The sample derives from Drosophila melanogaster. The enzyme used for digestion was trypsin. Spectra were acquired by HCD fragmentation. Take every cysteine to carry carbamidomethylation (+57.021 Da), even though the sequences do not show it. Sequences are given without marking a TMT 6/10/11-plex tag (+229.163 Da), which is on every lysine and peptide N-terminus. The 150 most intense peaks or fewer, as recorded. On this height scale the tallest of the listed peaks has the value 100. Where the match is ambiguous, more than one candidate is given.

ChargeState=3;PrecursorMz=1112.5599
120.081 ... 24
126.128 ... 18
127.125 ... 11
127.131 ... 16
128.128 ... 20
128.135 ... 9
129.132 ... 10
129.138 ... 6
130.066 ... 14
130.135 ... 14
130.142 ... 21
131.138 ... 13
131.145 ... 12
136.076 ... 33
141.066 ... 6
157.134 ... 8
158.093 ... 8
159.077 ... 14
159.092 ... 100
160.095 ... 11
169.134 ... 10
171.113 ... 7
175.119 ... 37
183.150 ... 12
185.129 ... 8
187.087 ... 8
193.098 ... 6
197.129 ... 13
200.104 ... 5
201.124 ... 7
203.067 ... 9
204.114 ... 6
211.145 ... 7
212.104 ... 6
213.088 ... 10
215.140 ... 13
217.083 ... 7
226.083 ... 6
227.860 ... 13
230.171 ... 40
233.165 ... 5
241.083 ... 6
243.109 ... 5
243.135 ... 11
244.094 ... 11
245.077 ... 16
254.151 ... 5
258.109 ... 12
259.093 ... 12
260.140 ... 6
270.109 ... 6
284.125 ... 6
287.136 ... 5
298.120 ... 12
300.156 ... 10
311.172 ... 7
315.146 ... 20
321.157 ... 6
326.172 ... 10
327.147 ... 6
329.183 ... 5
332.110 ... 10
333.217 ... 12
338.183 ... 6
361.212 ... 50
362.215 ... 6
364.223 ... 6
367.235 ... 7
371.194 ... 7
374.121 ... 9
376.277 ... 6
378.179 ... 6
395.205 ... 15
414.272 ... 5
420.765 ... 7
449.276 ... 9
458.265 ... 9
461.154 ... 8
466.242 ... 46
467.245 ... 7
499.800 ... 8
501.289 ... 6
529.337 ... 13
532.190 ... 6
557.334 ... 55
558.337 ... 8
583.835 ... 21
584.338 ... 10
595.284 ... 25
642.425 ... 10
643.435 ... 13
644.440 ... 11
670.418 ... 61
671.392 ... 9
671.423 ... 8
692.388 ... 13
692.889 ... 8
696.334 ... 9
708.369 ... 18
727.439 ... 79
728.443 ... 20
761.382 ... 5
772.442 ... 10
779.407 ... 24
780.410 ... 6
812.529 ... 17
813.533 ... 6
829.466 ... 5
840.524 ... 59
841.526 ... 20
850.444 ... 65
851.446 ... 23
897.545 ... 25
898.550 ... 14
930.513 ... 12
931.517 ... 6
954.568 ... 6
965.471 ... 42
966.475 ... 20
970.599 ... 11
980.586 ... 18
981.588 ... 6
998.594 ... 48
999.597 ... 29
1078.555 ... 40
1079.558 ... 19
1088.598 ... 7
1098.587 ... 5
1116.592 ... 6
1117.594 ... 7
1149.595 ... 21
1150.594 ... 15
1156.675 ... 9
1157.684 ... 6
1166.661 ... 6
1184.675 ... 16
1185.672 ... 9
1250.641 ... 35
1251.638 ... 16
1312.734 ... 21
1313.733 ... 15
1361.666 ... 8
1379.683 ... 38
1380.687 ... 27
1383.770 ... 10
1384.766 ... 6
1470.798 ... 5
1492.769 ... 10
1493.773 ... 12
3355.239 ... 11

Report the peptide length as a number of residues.
Its length is 29 residues.

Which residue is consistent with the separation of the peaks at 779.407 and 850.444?
The two peaks differ by 71.037; this matches alanine (A), residue mass 71.037.

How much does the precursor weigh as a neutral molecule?
It is 3334.658 Da, since (m/z − 1.00728) × 3 gives that value.

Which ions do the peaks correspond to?
  175.12 y1
  338.18 y2
  395.21 y3
  466.24 y4
  595.28 y5
  708.37 y6
  779.41 y7
  850.44 y8
  965.47 y9
  1078.56 y10
  1149.60 y11
  1250.64 y12
  1379.68 y13
  1492.77 y14
  361.21 b1
  458.27 b2
  557.33 b3
  670.42 b4
  727.44 b5
  840.52 b6
  897.55 b7
  998.59 b8
  1184.68 b9
  1312.73 b10
  1383.77 b11
  1470.80 b12
  158.09 y1-NH3
  321.16 y2-NH3
  378.18 y3-NH3
  1361.67 y13-H2O
  980.59 b8-H2O
  1166.66 b9-H2O
  333.22 a1
  529.34 a3
  642.43 a4
  812.53 a6
  970.60 a8
  1156.68 a9
  141.07 GT-H2O internal
  157.13 AI-CO internal
  159.08 GT internal
  169.13 PV-CO internal
  171.11 IG internal
  185.13 AI internal
  197.13 PV internal
  200.10 QA internal
  203.07 SD internal
  215.14 EI-CO internal
  217.08 DE-CO internal
  241.08 EE-H2O internal
  243.14 EI internal
  245.08 DE internal
  258.11 DAA internal
  259.09 EE internal
  287.14 QAS internal
  300.16 AID internal
  315.15 WQ internal
  329.18 GIGT internal
  332.11 SDE internal
  367.24 PVIG internal
  371.19 AIDA internal
  374.12 DEE internal
  461.15 SDEE internal
  136.08 immonium Y
  159.09 immonium W
  230.17 intact tag
  126.13 reporter ion
  127.13 reporter ion
  127.13 reporter ion
  128.13 reporter ion
  128.14 reporter ion
  129.13 reporter ion
  129.14 reporter ion
  130.14 reporter ion
  130.14 reporter ion
  131.14 reporter ion
  131.15 reporter ion
  160.10 immonium W 13C
  362.22 b1 13C
  467.25 y4 13C
  558.34 b3 13C
  671.42 b4 13C
  728.44 b5 13C
  780.41 y7 13C
  813.53 a6 13C
  841.53 b6 13C
  851.45 y8 13C
  898.55 b7 13C
  966.48 y9 13C
  981.59 b8-H2O 13C
  999.60 b8 13C
  1079.56 y10 13C
  1150.59 y11 13C
  1157.68 a9 13C
  1185.67 b9 13C
  1251.64 y12 13C
  1313.73 b10 13C
  1380.69 y13 13C
  1384.77 b11 13C
  1493.77 y14 13C

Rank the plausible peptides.
MPVIGIGTWQASDEEIETAIDAALEAGYR
Certainty: 0.99